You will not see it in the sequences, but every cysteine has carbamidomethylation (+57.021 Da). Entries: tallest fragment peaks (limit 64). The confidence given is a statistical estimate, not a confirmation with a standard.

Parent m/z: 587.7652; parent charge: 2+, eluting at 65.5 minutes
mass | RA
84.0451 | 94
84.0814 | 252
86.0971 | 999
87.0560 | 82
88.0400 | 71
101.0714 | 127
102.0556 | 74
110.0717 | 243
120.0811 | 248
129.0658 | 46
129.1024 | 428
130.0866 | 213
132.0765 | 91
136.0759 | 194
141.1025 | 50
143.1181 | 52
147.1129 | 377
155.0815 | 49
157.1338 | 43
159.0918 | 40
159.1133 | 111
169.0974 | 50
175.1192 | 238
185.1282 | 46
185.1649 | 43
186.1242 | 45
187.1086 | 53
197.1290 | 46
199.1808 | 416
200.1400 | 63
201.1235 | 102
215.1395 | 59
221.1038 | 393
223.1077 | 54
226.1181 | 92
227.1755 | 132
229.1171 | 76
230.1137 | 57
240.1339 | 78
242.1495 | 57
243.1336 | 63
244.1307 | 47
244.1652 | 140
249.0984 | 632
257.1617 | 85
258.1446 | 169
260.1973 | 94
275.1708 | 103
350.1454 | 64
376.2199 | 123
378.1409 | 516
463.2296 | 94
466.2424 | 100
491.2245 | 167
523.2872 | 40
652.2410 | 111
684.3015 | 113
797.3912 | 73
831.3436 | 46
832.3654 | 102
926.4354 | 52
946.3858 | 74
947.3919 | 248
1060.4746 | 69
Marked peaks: 84.0451: immonium E-H2O; 84.0814: immonium K-NH3; 86.0971: immonium L/I; 87.0560: a1; 102.0556: immonium E; 120.0811: immonium F; 129.1024: y1-H2O; 130.0866: y1-NH3; 136.0759: immonium Y; 147.1129: y1; 260.1973: y2; 1060.4746: y8
Suggested sequence: NCNESYFLK
Match confidence: 90%
Modifications: only the fixed ones
Formula: C51H75N13O17S
Calculated monoisotopic mass: 1173.5125 Da
Precursor mass error: +2.9 ppm
Intensity explained: 34%
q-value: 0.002
Organism: Caenorhabditis elegans
Neutral mass: 1173.516 Da

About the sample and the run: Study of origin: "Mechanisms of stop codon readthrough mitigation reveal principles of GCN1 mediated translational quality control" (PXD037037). Organisms in this study: Caenorhabditis elegans and Homo sapiens. Cleaved with trypsin. Spectra were acquired by HCD fragmentation; the instrument was Q Exactive HF.